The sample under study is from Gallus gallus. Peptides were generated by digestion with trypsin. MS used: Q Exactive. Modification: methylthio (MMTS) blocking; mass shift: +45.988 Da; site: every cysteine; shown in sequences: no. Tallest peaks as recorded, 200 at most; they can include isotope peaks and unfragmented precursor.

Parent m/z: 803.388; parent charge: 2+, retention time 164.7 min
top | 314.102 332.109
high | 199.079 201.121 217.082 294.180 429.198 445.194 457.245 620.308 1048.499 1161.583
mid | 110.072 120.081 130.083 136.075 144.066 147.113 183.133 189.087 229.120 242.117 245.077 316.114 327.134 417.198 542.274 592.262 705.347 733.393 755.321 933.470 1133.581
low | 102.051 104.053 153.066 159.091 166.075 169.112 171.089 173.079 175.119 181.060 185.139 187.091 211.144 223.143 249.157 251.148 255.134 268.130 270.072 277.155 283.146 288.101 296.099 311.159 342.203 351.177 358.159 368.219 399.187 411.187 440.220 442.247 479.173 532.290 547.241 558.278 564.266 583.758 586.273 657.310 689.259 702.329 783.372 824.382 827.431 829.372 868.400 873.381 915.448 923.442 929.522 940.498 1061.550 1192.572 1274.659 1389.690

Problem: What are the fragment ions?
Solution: [(147.11, "y1"), (294.18, "y2"), (457.25, "y3"), (620.31, "y4"), (733.39, "y5"), (933.47, "y7"), (1048.50, "y8"), (1161.58, "y9"), (1274.66, "y10"), (1389.69, "y11"), (217.08, "b2"), (332.11, "b3"), (445.19, "b4"), (558.28, "b5"), (873.38, "b8"), (277.16, "y2-NH3"), (440.22, "y3-NH3"), (314.10, "b3-H2O"), (189.09, "a2"), (417.20, "a4"), (201.12, "int DI-CO"), (229.12, "int DI"), (245.08, "int DE"), (316.11, "int DEA"), (327.13, "int YY"), (342.20, "int DII"), (358.16, "int IDE"), (429.20, "int IDEA"), (120.08, "immonium F"), (136.08, "immonium Y")]

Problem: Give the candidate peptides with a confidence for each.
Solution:
1. DTDIIDEAIYYFK (confidence 99%)

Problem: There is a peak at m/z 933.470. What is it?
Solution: The peak at m/z 933.470 comes from y7, that is, the last 7 residues (EAIYYFK), charge 1+.

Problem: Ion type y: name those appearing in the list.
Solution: y1, y2, y3, y4, y5, y7, y8, y9, y10 and y11.

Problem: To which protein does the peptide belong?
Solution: Actin-related protein 2/3 complex subunit 3 (ARPC3, A0A8V1A3U0), residues 65 to 77.